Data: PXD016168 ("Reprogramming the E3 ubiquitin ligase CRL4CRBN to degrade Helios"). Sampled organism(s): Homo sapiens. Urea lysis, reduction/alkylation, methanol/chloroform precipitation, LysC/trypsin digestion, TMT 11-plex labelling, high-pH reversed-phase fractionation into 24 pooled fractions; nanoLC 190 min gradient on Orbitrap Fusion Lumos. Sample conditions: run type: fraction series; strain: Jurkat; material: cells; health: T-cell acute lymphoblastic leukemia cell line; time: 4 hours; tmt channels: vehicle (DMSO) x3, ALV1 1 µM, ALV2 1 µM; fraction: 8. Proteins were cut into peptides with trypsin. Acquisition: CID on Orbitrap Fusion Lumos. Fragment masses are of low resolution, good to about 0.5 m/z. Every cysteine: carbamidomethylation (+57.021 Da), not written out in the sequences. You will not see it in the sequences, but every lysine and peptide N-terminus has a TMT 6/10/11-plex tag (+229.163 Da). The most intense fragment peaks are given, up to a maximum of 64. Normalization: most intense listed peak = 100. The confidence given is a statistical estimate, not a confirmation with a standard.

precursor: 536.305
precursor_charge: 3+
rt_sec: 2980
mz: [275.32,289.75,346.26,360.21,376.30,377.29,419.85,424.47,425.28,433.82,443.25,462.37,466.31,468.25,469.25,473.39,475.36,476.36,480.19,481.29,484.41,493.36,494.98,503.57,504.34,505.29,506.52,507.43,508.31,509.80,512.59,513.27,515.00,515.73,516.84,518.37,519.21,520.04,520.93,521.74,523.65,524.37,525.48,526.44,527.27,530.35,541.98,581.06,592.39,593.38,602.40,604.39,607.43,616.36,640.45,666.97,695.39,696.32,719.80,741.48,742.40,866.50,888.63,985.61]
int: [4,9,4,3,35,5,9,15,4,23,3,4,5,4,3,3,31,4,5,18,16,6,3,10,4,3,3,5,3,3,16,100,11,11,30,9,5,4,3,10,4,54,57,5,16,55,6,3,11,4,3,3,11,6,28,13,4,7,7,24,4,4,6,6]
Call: GHTPPFTTYK, 99%
PTMs: only the fixed ones | Chemical formula: C70[13C]8H117N15[15N]2O19 | Calculated monoisotopic mass: 1605.8921 Da | Share of listed intensity explained: 45% | Bonds covered: 7 of 9 | Protein: Zinc finger C3H1 domain-containing protein (ZFC3H1, O60293) | Organism: Homo sapiens | Neutral mass: 1605.893 Da
Assigned peaks: y1 (376.30); y3 (640.45); y4 (741.48); y5 (888.63); y6 (985.61); y6++ (493.36); y7++ (541.98); y8++ (592.39); b3 (525.48); b5++ (360.21); b6 (866.50); b6++ (433.82); b9++ (616.36); b3-H2O (507.43); b4-H2O (604.39); b7-H2O++ (475.36); b9-H2O++ (607.43); b7++ or y6-H2O++ (484.41); p-H2O+++ (530.35); y1 isotope (377.29); b3 isotope (526.44); y4 isotope (742.40)